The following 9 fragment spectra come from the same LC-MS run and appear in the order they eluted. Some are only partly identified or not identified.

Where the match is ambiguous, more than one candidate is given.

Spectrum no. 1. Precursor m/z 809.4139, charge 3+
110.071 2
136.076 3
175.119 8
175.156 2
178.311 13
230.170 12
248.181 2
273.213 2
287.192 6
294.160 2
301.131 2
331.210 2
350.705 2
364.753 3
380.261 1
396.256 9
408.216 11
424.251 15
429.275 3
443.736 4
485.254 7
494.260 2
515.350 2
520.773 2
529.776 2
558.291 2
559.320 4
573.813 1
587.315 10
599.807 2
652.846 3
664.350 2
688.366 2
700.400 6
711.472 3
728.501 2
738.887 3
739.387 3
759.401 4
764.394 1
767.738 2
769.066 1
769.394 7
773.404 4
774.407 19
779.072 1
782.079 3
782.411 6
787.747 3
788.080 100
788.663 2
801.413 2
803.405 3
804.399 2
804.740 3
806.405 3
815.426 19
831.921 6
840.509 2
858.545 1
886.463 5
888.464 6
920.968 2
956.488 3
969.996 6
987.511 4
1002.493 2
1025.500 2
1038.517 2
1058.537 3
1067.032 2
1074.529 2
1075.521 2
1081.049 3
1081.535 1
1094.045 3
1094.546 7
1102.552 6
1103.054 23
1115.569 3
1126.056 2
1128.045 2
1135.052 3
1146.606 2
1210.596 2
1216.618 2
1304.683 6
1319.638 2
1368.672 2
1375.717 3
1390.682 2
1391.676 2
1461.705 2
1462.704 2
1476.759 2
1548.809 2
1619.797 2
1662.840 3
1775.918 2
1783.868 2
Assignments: 110.071 = immonium H, 136.076 = immonium Y, 175.119 = y1, 230.170 = whole tag, 287.192 = b1, 294.160 = b3^2, 350.705 = b4^2, 396.256 = a2, 408.216 = b5^2, 424.251 = b2, 443.736 = b6^2, 485.254 = b7-18^2, 494.260 = b7^2, 515.350 = y2-17, 520.773 = b8-18^2, 529.776 = b8^2, 558.291 = b9^2, 559.320 = a3, 587.315 = b3, 599.807 = b10-18^2, 700.400 = b4, 728.501 = y4-64, 774.407 = y12-64^2, 788.080 = precursor-64^3, 803.405 = precursor-18^3, 806.405 = y12^2, 815.426 = b5, 886.463 = b6, 987.511 = b7, 1115.569 = b9, 1216.618 = b10, 1304.683 = y9-64, 1368.672 = y9, 1375.717 = y10-64, 1662.840 = y13-64, 1775.918 = y14-64
Interpretation: [TMT6plex]-GHYLN[Deamidated]ATAGTC[Carbamidomethyl]EEM[Oxidation]IK[TMT6plex]R (50%) or [TMT6plex]-GHYLN[Deamidated]ATAGTC[Carbamidomethyl]EEM[Oxidation]LK[TMT6plex]R (50%)
Mass alone cannot separate the I and L versions.
Observed mass: 2425.220 Da

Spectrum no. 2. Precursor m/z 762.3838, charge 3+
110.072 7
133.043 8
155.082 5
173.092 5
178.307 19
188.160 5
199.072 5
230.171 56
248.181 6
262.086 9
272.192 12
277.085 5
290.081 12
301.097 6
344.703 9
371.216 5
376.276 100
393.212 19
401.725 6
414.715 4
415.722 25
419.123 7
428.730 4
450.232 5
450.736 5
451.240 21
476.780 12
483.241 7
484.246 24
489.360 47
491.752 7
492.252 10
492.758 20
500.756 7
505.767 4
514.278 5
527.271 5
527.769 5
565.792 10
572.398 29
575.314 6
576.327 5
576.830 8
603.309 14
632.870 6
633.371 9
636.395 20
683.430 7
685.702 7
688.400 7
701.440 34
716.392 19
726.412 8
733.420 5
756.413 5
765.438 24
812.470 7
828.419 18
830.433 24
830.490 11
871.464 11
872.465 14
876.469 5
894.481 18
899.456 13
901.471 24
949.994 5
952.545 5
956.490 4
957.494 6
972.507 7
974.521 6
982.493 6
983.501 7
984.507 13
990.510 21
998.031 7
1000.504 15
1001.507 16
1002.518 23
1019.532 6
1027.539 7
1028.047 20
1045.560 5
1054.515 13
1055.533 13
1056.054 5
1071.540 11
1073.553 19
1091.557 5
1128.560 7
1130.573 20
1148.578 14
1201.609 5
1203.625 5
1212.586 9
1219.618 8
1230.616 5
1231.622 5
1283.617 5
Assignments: 110.072 = immonium H, 133.043 = immonium C(cam), 155.082 = int AT-18, 173.092 = int AT, 230.171 = whole tag, 262.086 = int TC[Carbamidomethyl], 277.085 = int EM[Oxidation], 290.081 = int C[Carbamidomethyl]E, 376.276 = y1, 415.722 = b5^2, 419.123 = int C[Carbamidomethyl]EE, 451.240 = b6^2, 489.360 = y2, 492.758 = b7-18^2, 565.792 = b9^2, 572.398 = y3-64, 575.314 = a3, 603.309 = b3, 636.395 = y3, 688.400 = a4, 701.440 = y4-64, 716.392 = b4, 765.438 = y4, 830.433 = b5, 876.469 = y5-18, 894.481 = y5, 901.471 = b6, 974.521 = a7, 984.507 = b7-18, 990.510 = y6-64, 1002.518 = b7, 1045.560 = a8, 1054.515 = y6, 1073.553 = b8, 1091.557 = y7-64, 1130.573 = b9, 1148.578 = y8-64, 1203.625 = a10, 1212.586 = y8, 1219.618 = y9-64, 1231.622 = b10, 1283.617 = y9
Interpretation: [TMT6plex]-GH[Oxidation]YLNATAGTC[Carbamidomethyl]EEM[Oxidation]IK[TMT6plex] (35%) or [TMT6plex]-GH[Oxidation]YLNATAGTC[Carbamidomethyl]EEM[Oxidation]LK[TMT6plex] (35%) or anything else (30%)
Mass alone cannot separate the I and L versions.
Observed mass: 2284.130 Da

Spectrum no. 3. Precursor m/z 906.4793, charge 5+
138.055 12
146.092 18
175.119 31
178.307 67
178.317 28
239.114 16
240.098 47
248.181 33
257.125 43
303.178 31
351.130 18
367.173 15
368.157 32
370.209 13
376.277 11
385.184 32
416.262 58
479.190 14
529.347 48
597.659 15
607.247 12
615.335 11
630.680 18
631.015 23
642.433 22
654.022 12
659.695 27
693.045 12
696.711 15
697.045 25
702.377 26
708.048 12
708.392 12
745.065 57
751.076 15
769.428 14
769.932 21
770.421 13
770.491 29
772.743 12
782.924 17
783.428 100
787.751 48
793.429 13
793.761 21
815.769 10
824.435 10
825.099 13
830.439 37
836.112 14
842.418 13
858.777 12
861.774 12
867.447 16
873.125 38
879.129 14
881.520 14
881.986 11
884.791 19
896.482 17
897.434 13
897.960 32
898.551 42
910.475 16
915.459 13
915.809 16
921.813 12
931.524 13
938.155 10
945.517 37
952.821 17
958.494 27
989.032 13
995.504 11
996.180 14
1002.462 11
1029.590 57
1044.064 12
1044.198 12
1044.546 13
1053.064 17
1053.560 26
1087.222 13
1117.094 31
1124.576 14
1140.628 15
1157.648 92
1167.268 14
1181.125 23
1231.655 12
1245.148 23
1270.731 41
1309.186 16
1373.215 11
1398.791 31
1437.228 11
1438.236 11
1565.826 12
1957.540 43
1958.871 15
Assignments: 175.119 = y1, 303.178 = y2, 370.209 = int QQL, 385.184 = int QQQ, 416.262 = y3, 529.347 = y4, 642.433 = y5, 770.491 = y6, 881.520 = y7-17, 898.551 = y7, 1029.590 = y8, 1140.628 = y9-17, 1157.648 = y9, 1270.731 = y10, 1398.791 = y11
Interpretation: [TMT6plex]-AREQQLQQSQHPQVSQQQQQQQQQQIQMQQLLLQR with an M+3 precursor (85%) or anything else (15%)
Mods: a TMT 6/10/11-plex tag on the N-terminus | Bond coverage: 11 of 34 | Observed mass: 4527.360 Da (M+3 peak)

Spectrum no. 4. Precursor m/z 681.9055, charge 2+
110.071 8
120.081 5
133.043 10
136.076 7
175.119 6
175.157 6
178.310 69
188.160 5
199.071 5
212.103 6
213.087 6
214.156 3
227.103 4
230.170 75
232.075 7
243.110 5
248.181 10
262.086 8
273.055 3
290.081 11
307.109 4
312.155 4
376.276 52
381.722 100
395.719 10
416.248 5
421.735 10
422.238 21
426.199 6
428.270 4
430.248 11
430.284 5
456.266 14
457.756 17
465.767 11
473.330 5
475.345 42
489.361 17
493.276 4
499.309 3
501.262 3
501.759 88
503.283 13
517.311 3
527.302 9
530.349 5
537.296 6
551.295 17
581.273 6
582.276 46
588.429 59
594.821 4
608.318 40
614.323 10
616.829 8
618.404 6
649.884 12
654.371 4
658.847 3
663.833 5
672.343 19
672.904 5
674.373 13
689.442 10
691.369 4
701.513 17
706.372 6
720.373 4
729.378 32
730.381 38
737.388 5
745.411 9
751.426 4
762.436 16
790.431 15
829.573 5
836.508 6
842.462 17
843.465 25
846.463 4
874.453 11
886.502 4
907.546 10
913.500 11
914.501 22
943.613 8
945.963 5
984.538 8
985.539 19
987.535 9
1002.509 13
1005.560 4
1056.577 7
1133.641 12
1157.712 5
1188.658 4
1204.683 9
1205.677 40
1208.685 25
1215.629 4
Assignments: 120.081 = immonium F, 230.170 = whole tag, 376.276 = y1, 428.270 = a2, 456.266 = b2, 489.361 = y2, 499.309 = a3, 527.302 = b3, 618.404 = y3, 672.904 = precursor-18^2, 674.373 = b4, 689.442 = y4, 745.411 = b5, 836.508 = y5, 846.463 = a6, 874.453 = b6, 907.546 = y6, 987.535 = b7
Interpretation: [TMT6plex]-PEAFAELK[TMT6plex] (85%) or anything else (15%)
Mods: a TMT 6/10/11-plex tag on the N-terminus and a TMT 6/10/11-plex tag on K8 | Bond coverage: 6 of 7 | Observed mass: 1361.796 Da

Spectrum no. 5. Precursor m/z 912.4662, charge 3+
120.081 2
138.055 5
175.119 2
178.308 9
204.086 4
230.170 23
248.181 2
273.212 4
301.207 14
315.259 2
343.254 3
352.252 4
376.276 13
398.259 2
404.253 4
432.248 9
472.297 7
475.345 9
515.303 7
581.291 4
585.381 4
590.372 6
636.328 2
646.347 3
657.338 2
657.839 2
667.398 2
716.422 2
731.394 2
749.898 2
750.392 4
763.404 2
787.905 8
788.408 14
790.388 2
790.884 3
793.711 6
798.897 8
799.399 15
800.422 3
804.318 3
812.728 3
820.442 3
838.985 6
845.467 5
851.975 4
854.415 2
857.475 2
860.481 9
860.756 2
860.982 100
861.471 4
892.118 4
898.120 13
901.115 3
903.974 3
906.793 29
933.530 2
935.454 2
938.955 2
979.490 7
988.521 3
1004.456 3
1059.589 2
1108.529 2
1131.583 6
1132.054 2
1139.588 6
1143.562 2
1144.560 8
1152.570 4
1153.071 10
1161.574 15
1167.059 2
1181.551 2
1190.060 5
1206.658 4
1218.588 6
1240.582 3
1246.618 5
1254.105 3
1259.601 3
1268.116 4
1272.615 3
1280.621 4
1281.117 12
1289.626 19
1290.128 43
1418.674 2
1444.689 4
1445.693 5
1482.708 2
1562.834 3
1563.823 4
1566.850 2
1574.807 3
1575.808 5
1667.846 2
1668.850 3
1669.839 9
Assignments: 120.081 = immonium F, 230.170 = whole tag, 273.212 = a1, 301.207 = b1, 376.276 = y1, 404.253 = a2, 432.248 = b2, 581.291 = y9^2, 646.347 = b9^2, 667.398 = y4, 787.905 = b12^2, 788.408 = b12^2+i, 857.475 = b6, 906.793 = precursor-17^3, 988.521 = b7, 1143.562 = y9-18, 1152.570 = y19^2, 1161.574 = y9, 1444.689 = y12, 1445.693 = y12+i, 1574.807 = b12, 1575.808 = b12+i
Interpretation: [TMT6plex]-AMPNTLMFRPADGNETAGAYK[TMT6plex] with a sodium ion in place of a proton (+21.982 Da); the site is not settled (40%) or anything else (60%)
Observed mass: 2734.377 Da

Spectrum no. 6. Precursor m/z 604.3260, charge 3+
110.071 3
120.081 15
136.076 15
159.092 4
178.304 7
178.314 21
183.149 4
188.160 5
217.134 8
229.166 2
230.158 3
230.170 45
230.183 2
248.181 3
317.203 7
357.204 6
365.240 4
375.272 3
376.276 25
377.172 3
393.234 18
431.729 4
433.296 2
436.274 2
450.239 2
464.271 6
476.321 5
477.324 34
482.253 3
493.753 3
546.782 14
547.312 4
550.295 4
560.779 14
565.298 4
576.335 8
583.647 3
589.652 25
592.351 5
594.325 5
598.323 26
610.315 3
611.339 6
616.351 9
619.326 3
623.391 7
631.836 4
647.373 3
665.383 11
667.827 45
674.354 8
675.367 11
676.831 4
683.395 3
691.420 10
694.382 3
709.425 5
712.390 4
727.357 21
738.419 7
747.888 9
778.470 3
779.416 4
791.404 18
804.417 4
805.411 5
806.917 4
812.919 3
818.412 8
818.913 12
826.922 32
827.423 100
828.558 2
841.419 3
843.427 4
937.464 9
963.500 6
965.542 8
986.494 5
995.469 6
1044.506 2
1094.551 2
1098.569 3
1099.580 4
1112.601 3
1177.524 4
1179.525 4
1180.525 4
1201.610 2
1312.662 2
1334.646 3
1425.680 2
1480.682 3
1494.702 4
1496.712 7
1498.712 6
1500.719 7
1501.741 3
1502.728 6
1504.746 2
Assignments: 120.081 = immonium F, 230.158 = y2-18^2, 230.170 = whole tag, 317.203 = b1, 376.276 = y1, 436.274 = a2, 450.239 = y6^2, 464.271 = b2, 477.324 = y2, 493.753 = y7^2, 550.295 = y8^2, 592.351 = y3, 598.323 = precursor-18^3, 611.339 = b3, 674.354 = y10^2, 691.420 = y4, 694.382 = b4-18, 712.390 = b4, 747.888 = y11^2, 986.494 = y7, 1099.580 = y8, 1201.610 = b9-18, 1334.646 = b10
Interpretation: [TMT6plex]-SFFTISGEVDTK[TMT6plex] with a sodium ion in place of a proton (+21.982 Da); the site is not settled (90%)
Observed mass: 1809.956 Da

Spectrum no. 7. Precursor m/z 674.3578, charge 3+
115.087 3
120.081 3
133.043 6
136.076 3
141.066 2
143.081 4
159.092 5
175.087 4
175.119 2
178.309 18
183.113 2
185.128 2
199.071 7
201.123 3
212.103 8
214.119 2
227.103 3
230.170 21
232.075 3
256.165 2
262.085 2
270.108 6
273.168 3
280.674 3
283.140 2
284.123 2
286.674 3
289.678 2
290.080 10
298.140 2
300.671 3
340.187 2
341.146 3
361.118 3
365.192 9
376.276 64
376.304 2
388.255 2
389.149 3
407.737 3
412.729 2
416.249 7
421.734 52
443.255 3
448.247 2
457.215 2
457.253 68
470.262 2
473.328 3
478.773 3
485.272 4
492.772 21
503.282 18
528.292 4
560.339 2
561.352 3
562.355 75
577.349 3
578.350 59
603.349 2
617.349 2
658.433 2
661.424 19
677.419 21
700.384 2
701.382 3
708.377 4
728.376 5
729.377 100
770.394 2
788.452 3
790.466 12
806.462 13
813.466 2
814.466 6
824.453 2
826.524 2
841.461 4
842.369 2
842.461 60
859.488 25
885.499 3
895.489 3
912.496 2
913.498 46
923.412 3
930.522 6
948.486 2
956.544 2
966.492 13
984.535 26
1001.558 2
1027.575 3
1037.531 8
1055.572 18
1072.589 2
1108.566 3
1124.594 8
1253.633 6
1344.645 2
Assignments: 115.087 = int AA-28, 133.043 = immonium C(cam), 143.081 = int AA, 159.092 = immonium W, 185.128 = int LA, 214.119 = int AAA, 227.103 = int PE, 230.170 = whole tag, 232.075 = int AC[Carbamidomethyl], 256.165 = int LAA, 262.085 = int C[Carbamidomethyl]E-28, 289.678 = y2^2, 290.080 = int C[Carbamidomethyl]E, 340.187 = int PEL, 361.118 = int AC[Carbamidomethyl]E, 376.276 = y1, 388.255 = a1, 389.149 = int C[Carbamidomethyl]EV, 416.249 = b1, 485.272 = b2-18, 503.282 = b2, 560.339 = y2-18, 578.350 = y2, 677.419 = y3, 701.382 = a4, 729.377 = b4, 788.452 = y4-18, 806.462 = y4, 814.466 = a5, 824.453 = b5-18, 842.461 = b5, 885.499 = a6, 895.489 = b6-18, 913.498 = b6, 948.486 = y5-18, 956.544 = a7, 966.492 = y5, 984.535 = b7, 1027.575 = a8, 1037.531 = y6, 1055.572 = b8, 1108.566 = y7, 1344.645 = b10
Interpretation: [TMT6plex]-WSPELAAAC[Carbamidomethyl]EVW[Oxidation]K[TMT6plex] (90%)
Mods: a TMT 6/10/11-plex tag on the N-terminus, carbamidomethylation on C9, oxidation on W12 and a TMT 6/10/11-plex tag on K13 | Bond coverage: 11 of 12 | Observed mass: 2020.052 Da

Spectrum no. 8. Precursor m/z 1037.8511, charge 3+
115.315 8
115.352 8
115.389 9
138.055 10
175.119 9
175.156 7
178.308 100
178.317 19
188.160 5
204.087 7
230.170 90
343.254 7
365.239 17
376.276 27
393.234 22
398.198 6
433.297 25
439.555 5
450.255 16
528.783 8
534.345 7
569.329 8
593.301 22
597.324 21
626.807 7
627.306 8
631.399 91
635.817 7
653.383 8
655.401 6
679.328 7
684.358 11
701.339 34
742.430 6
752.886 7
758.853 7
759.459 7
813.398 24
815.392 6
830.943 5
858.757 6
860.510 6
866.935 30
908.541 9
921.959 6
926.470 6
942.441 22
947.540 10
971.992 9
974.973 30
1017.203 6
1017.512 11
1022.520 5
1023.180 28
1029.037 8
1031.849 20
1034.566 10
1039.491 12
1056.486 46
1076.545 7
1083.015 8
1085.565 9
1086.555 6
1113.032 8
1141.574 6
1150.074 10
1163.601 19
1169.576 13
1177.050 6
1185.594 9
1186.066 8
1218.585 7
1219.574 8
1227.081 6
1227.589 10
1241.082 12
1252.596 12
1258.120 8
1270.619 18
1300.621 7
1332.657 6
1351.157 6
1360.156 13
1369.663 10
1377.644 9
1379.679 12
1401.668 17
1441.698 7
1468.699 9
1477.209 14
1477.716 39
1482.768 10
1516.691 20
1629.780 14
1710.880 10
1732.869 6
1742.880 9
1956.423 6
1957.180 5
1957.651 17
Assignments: 230.170 = whole tag, 365.239 = a1, 376.276 = y1, 393.234 = b1, 433.297 = y2, 450.255 = b2, 534.345 = y3, 569.329 = a3, 593.301 = y9^2, 597.324 = b3, 631.399 = y4, 684.358 = b4, 701.339 = y11^2, 742.430 = y5-17, 758.853 = y12^2, 759.459 = y5, 813.398 = b5, 815.392 = y13^2, 860.510 = y6, 942.441 = b6, 947.540 = y7, 971.992 = y16^2, 1031.849 = precursor-18^3, 1034.566 = y8, 1056.486 = b7, 1076.545 = y18-18^2, 1085.565 = y18^2, 1141.574 = y19-17^2, 1150.074 = y19^2, 1169.576 = b8, 1185.594 = y9, 1252.596 = b9-18, 1258.120 = y21^2, 1270.619 = b9, 1300.621 = y10, 1351.157 = y23-18^2, 1360.156 = y23^2, 1401.668 = y11, 1482.768 = b11, 1516.691 = y12, 1629.780 = y13, 1710.880 = b13, 1742.880 = y14
Interpretation: [TMT6plex]-YGFSEENITVLIDTDESSTQPTGK[TMT6plex] with a sodium ion in place of a proton (+21.982 Da) (unlocalised) (90%)
Observed mass: 3110.531 Da

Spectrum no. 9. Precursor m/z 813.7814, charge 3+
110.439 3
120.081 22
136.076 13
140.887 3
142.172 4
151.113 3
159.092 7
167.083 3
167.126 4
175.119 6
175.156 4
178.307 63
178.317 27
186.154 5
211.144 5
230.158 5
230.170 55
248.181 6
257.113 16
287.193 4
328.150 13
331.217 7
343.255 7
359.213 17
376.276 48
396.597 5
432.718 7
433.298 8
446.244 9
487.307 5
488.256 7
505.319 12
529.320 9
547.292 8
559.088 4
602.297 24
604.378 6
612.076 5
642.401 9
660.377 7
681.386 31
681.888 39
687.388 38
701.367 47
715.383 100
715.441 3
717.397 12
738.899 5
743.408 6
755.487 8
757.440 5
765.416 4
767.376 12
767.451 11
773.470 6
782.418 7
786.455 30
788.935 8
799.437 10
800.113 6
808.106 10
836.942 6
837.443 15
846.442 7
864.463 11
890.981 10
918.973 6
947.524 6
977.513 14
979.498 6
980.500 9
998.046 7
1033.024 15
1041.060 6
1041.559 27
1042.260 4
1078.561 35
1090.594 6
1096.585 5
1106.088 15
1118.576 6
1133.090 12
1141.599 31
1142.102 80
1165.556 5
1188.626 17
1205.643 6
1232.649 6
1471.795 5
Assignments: 120.081 = immonium F, 136.076 = immonium Y, 230.170 = whole tag, 331.217 = a1, 359.213 = b1, 376.276 = y1, 446.244 = b2, 487.307 = y2-18, 505.319 = y2, 547.292 = b3, 660.377 = b4, 681.386 = y9^2, 681.888 = y9^2+i, 717.397 = b5, 738.899 = y10^2, 767.451 = y4, 808.106 = precursor-17^3, 836.942 = b13^2, 864.463 = b6, 979.498 = y6, 1041.060 = y16^2, 1078.561 = b8, 1118.576 = y7-17
Interpretation: [TMT6plex]-ESTLGFVDLLRD[Dehydrated]DYVEK[TMT6plex] (60%) or [TMT6plex]-ESTLGFVDLLRDD[Dehydrated]YVEK[TMT6plex] (25%)
The site of the modification is ambiguous.
Observed mass: 2438.322 Da

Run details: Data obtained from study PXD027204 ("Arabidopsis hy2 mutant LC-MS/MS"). The sample was prepared from Arabidopsis thaliana. Sample details: strain: Col-4; material: seedlings; genotype: wild type; medium: half-strength Murashige and Skoog, 1% sucrose, agar; fraction: 5. The proteins were cleaved with trypsin. Fragmentation: HCD; instrument: Orbitrap Fusion Lumos.